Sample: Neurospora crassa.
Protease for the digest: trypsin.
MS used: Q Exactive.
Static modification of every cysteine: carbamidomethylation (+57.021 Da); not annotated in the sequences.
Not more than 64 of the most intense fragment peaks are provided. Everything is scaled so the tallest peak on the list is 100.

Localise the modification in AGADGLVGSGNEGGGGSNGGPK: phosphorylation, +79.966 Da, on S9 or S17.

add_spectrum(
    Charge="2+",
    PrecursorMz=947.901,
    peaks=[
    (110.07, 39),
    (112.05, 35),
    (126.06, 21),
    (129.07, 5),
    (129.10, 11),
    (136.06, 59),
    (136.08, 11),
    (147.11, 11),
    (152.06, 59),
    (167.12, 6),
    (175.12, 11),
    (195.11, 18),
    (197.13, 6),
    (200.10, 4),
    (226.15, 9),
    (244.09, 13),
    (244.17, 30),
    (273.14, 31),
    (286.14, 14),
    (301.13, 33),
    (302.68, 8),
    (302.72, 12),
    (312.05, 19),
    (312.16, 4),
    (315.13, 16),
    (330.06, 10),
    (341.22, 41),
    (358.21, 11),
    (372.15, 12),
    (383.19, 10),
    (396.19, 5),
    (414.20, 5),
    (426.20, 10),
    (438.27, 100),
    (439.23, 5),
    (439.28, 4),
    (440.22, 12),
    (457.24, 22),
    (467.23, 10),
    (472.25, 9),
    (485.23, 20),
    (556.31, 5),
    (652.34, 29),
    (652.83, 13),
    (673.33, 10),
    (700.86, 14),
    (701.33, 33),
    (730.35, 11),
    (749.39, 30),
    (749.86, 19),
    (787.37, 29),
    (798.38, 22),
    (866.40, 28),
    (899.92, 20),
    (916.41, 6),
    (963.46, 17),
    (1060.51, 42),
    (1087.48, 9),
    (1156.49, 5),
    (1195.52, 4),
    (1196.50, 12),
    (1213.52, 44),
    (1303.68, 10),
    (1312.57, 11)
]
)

The observation of y8 at 673.33, y9 at 730.35 and y10 at 787.37 is consistent with S9 and inconsistent with S17. Modification site S9, peptide AGADGLVGS[+79.9663]GNEGGGGSNGGPK.

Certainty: 0.99
What each peak is: 1213.52 [y15-98], 244.17 [y2], 787.37 [y10], 457.24 [a6], 485.23 [b6], 315.13 [b4], 286.14 [internal-DGL], 244.09 [internal-GAD], 372.15 [b5], 358.21 [y4], 129.10 [y1-18], 147.11 [y1], 730.35 [y9], 673.33 [y8], 467.23 [b6-18], 226.15 [y2-18], 472.25 [y5], 1087.48 [y13], 916.41 [y11], 129.07 [b2], 1156.49 [y14-98], 200.10 [b3]